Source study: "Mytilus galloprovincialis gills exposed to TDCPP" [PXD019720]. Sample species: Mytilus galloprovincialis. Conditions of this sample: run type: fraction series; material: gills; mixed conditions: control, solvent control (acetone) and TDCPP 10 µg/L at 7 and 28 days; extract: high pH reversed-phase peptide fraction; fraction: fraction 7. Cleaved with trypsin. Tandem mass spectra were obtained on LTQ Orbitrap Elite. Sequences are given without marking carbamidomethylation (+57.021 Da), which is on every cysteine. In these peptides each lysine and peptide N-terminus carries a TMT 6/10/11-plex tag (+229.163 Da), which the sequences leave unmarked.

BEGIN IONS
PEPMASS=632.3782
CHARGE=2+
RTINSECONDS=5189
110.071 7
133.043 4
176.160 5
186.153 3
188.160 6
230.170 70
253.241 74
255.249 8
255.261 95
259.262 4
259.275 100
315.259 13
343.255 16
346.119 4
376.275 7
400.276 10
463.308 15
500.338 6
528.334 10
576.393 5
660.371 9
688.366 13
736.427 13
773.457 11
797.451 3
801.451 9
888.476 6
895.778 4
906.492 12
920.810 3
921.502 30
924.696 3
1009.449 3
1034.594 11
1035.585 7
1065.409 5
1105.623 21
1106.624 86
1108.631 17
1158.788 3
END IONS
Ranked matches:
1) IGQCLSK (95%)
Precursor error: -0.3 ppm
Intensity explained: 34%
Bond coverage: 6 of 6
Neutral mass: 1262.742 Da
Peak labels:
- y1, 376.275
- y2, 463.308
- y3, 576.393
- y4, 736.427
- y6, 921.502
- b1, 343.255
- b2, 400.276
- b3, 528.334
- b4, 688.366
- b5, 801.451
- b6, 888.476
- a1, 315.259
- a3, 500.338
- a4, 660.371
- a5, 773.457
- int. GQC, 346.119
- imm(C(cam)), 133.043
- tag ion, 230.170